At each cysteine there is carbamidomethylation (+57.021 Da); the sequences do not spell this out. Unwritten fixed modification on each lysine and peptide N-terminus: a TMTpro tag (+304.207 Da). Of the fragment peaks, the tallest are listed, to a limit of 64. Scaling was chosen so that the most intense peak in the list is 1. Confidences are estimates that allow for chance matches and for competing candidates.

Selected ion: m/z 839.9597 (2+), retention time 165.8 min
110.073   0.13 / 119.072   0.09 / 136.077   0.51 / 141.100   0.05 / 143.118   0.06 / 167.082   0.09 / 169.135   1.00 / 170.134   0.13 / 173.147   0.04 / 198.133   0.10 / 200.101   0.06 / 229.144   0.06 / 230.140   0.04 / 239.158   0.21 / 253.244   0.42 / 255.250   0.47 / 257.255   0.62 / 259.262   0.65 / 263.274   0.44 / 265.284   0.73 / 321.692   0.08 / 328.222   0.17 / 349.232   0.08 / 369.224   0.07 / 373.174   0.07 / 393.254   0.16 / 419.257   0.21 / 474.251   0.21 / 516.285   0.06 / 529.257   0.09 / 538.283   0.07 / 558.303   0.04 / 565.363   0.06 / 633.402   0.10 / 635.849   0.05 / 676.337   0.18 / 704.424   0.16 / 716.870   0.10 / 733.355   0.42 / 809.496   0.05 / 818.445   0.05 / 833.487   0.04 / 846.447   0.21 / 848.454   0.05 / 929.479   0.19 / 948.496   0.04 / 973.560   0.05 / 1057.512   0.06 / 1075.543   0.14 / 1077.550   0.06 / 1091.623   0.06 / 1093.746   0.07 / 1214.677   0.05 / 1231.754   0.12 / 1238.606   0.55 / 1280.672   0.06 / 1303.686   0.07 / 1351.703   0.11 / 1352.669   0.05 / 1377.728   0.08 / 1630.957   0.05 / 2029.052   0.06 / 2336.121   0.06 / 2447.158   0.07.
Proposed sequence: NPCGLTQYIPVL (0.99)
Mass error: -2.2 ppm; Intensity explained: 26%; Neutral mass: 1677.905 Da
Peaks accounted for:
328.222  y3 +PVL
833.487  y7
419.257  b1 +N
676.337  b3 +PC
733.355  b4 +G
846.447  b5 +L
1075.543  b7 +TQ
1238.606  b8 +Y
1351.703  b9 +I
929.479  b6-H2O
818.445  a5
136.077  immonium Y

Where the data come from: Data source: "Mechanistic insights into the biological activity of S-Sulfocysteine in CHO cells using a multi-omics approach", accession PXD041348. Sample source (organism): Cricetulus griseus. Conditions of this sample: run type: fraction series; strain: CHO-K1 GS; material: cells; extract: tryptic peptides, high pH reversed-phase fraction; fraction: fraction 3. enzyme=trypsin. For these measurements the instrument was timsTOF Pro.